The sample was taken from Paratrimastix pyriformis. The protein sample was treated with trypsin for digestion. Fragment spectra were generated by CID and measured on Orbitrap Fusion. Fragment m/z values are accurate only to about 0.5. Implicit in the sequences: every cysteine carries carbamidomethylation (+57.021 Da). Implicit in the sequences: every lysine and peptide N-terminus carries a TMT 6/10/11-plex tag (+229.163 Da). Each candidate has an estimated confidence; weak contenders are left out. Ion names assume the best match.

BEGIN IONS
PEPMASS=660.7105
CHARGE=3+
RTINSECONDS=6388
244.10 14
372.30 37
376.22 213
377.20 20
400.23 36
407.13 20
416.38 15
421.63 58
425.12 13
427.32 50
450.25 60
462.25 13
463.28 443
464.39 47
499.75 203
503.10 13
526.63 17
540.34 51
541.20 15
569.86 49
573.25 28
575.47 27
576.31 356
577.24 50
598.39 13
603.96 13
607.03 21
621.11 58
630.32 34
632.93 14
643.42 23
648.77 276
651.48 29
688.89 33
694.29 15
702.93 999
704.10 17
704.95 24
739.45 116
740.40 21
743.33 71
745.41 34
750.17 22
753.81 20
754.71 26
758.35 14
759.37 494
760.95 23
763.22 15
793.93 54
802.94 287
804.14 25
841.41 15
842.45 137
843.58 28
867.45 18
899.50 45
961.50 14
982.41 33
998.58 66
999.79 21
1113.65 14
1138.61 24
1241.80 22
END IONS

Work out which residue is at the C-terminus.
Residue: lysine (K).

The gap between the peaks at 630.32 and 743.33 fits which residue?
Gap 113.01: leucine or isoleucine (L/I), residue mass 113.08.

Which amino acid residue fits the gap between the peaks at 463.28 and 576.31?
The distance between the peaks is 113.03, which fits the residue mass of leucine or isoleucine (L/I), 113.08.

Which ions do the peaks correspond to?
y1 = 376.22, y2 = 463.28, y3 = 576.31, y4 = 739.45, y6 = 982.41, y8 = 1138.61, y8^2 = 569.86, b4 = 573.25, b5 = 630.32, b6 = 743.33, b7 = 842.45, b7^2 = 421.63, b8 = 899.50, b8^2 = 450.25, b9 = 998.58, b9^2 = 499.75, b10 = 1113.65, b12^2 = 702.93, b13^2 = 759.37, b14^2 = 802.94, b14-H2O^2 = 793.93, y1+i = 377.20, y2+i = 464.39, y3+i = 577.24, y4+i = 740.40, b7+i = 843.58

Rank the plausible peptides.
GNTAGLVGVDQYISK (prob. 0.99)

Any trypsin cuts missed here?
It has none.

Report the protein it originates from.
Elongation factor 2 (PAPYR_8680, A0ABQ8UCI6), residues 511 to 525 (shared; other genes: 1).

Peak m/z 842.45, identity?
m/z 842.45 corresponds to b7, i.e. the first 7 residues (GNTAGLV), charge 1+.